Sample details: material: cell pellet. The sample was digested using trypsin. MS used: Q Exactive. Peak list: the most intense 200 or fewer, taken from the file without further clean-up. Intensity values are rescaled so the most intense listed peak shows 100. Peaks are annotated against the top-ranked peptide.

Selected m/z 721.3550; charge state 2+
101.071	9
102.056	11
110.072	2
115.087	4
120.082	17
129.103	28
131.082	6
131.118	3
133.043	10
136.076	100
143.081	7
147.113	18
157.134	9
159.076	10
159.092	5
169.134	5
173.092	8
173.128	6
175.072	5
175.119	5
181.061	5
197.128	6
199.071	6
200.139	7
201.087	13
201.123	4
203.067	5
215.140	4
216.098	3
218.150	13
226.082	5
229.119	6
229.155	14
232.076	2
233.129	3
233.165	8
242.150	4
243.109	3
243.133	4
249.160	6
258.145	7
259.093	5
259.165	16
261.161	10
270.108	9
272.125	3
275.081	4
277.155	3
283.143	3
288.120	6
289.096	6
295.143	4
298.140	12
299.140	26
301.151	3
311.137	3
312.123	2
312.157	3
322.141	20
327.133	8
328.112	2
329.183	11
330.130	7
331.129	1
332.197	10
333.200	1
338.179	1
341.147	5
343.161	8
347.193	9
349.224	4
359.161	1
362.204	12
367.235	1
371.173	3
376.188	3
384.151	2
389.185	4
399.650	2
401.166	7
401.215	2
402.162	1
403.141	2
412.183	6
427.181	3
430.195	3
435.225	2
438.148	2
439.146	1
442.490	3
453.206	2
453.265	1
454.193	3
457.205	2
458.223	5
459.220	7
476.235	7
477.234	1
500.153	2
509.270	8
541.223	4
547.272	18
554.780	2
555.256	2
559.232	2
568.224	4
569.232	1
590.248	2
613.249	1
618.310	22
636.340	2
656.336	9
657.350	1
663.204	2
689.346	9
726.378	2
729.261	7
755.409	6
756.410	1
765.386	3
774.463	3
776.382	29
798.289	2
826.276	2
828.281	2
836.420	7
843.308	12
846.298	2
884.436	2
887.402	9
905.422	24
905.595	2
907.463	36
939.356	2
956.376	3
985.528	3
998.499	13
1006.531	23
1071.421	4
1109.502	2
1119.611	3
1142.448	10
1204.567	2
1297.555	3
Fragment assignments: 147.113: y1, 362.204: y3, 509.270: y4, 656.336: y5, 755.409: y6, 998.499: y8, 203.067: b2, 129.103: y1-H2O, 258.145: y2-NH3, 554.780: y9-H2O²⁺, 298.140: b3-H2O, 427.181: b4-NH3, 541.223: b5-NH3, 175.072: a2, 101.071: immonium Q, 102.056: immonium E, 120.082: immonium F, 756.410: y6 iso1
What it could be: {"DSLQNEVFFSQK": "strong, 90%"}
PTMs: none; Cleavages seen: 7 of 11; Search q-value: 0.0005; Protein: UvrABC system protein A (uvrA, A0A0B7GW84); Precursor neutral mass: 1440.695 Da
Probable co-eluting peptide: YYGGC[Carbamidomethyl]QNIDAIESAAAEEAK, charge 3, m/z 720.66; its peaks: 218.150: y2, 327.133: b2, 347.193: y3, 476.235: y4, 547.272: y5, 618.310: y6, 689.346: y7, 776.382: y8, 843.308: b7, 905.422: y9, 1071.421: b9, 1204.567: y12